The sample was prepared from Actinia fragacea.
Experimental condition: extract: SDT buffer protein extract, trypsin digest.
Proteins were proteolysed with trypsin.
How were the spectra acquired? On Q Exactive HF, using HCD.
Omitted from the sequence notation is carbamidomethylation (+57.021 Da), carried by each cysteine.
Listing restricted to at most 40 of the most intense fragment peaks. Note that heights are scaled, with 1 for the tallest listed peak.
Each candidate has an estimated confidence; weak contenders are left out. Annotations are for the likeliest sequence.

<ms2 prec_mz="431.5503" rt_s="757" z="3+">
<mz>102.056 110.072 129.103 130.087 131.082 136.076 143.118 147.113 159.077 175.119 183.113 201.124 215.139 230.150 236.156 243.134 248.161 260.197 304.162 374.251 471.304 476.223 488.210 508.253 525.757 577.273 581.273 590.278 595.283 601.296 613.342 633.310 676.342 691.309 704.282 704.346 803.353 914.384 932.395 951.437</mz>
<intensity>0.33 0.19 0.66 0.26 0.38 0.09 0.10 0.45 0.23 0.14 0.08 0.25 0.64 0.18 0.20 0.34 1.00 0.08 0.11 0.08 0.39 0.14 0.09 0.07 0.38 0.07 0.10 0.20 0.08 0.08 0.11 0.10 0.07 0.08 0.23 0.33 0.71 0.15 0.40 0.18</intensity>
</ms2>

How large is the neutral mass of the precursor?
A neutral mass of 1291.629 Da follows from (m/z − 1.00728) × 3.

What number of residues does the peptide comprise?
Peptide length = 11 residues.

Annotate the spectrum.
147.113 (y1 +K); 248.161 (y2 +T); 951.437 (y8); 476.223 (y8++); 525.757 (y9++ +V); 590.278 (y10++ +E); 243.134 (b2 +LE); 129.103 (y1-H2O); 130.087 (y1-NH3); 230.150 (y2-H2O); 581.273 (y10-H2O++); 215.139 (a2); 488.210 (int DRES); 102.056 (imm E)

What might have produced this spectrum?
LEVTDRESDTK, secure, 99%

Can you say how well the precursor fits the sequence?
The calculated m/z is 431.5491, so the error is +2.7 ppm.